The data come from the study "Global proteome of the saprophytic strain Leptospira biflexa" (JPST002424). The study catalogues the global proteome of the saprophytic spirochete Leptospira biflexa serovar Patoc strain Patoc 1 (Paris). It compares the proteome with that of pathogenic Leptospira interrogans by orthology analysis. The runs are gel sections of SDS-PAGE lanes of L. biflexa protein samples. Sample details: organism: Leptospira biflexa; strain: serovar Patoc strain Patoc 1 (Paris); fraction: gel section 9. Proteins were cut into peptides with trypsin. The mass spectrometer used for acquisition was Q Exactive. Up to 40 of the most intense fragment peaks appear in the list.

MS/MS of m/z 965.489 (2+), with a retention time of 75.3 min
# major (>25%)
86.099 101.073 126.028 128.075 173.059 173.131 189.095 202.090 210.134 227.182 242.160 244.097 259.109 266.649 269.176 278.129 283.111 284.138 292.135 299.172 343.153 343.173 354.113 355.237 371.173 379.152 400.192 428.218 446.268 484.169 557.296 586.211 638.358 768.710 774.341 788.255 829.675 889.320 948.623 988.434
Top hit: AGLINSGGASGENDLQDALK
Reliability: 60%
Measured neutral mass: 1928.963 Da
Peak identities: 86.099 is imm(L/I), 101.073 is a2, 355.237 is b4, 446.268 is y4, 557.296 is y5-NH3